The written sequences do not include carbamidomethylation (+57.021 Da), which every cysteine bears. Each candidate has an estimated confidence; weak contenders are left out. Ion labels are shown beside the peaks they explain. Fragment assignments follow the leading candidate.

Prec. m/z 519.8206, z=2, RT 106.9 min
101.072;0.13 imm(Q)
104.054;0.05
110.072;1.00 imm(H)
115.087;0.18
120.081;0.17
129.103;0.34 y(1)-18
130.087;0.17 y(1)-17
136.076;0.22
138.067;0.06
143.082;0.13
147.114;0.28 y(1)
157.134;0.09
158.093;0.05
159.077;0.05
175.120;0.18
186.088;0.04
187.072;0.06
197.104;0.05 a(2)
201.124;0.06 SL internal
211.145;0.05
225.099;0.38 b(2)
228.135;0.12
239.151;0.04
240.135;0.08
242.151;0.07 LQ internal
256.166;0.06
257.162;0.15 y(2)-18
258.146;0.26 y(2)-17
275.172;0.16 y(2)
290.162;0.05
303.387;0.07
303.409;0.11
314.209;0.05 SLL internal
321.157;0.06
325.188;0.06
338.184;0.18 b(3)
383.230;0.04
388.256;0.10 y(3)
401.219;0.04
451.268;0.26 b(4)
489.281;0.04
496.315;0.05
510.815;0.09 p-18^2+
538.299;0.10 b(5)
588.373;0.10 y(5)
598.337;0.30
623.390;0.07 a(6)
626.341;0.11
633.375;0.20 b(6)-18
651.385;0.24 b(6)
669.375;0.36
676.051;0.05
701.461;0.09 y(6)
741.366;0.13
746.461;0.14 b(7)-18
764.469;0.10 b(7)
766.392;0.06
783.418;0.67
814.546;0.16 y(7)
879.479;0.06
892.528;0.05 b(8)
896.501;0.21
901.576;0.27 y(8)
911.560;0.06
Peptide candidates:
  HSLLSLLQK [near certain]
PTMs: none
Monoisotopic mass: 1037.6233 Da
Share of listed intensity explained: 56%
Backbone bonds with an ion: 8 of 8
Protein match: acetyl-CoA C-acyltransferase (Mtpbeta, O77466)
Location: 72-80
Organism: Drosophila melanogaster
Measured neutral mass: 1037.627 Da
Another precursor seems to contribute: AALNAFLYR, 2+, precursor 519.79. Ions: 143.082 = b(2) | 175.120 = y(1) | 256.166 = b(3) | 598.337 = y(4) | 669.375 = y(5) | 783.418 = y(6) | 896.501 = y(7)

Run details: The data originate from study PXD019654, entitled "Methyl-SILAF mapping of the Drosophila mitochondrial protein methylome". Sampled organism(s): Drosophila melanogaster. Digestion: trypsin. Fragmentation = HCD.